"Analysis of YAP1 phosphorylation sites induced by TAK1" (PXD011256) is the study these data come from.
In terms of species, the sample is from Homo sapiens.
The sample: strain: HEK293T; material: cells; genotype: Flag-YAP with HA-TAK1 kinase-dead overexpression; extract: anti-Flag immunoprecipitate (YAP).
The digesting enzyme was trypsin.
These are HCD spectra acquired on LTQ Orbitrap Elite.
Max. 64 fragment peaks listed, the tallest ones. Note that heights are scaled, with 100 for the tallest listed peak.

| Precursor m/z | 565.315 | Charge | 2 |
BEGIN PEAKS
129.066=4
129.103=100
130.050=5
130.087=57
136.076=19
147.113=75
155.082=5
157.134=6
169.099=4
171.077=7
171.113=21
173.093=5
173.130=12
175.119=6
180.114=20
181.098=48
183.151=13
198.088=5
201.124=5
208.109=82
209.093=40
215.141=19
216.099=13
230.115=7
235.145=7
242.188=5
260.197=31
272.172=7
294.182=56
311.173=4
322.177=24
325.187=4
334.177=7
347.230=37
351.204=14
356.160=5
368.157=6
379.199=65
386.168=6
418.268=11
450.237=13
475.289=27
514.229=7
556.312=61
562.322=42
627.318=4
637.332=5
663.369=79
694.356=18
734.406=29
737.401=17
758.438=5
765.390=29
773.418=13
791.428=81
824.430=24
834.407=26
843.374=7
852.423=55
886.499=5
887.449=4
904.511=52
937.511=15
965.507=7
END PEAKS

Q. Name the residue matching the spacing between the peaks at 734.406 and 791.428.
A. The gap comes to 57.022. The residue that fits is glycine (G), residue mass 57.021.

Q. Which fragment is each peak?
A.
147.11: y1 +K
260.20: y2 +L
347.23: y3 +S
418.27: y4 +A
475.29: y5 +G
562.32: y6 +S
663.37: y7 +T
734.41: y8 +A
791.43: y9 +G
904.51: y10 +L
129.10: y1-H2O
130.09: y1-NH3
242.19: y2-H2O
773.42: y9-H2O
886.50: y10-H2O
208.11: b2-H2O
209.09: b2-NH3
322.18: b3-NH3
379.20: b4-NH3
450.24: b5-NH3
637.33: b7-H2O
694.36: b8-H2O
765.39: b9-H2O
852.42: b10-H2O
965.51: b11-H2O
556.31: parent-H2O^2+
129.07: internal-GA
155.08: internal-AT-H2O
171.11: internal-LG
173.09: internal-AT
173.13: internal-SL-CO
198.09: internal-SGA-H2O
201.12: internal-SL
216.10: internal-SGA
230.12: internal-GAT

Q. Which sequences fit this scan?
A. QPLGATSGASLK
Est. probability: 0.99

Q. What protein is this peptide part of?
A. Nuclear receptor coactivator 5 (NCOA5, Q9HCD5), residues 389 to 400.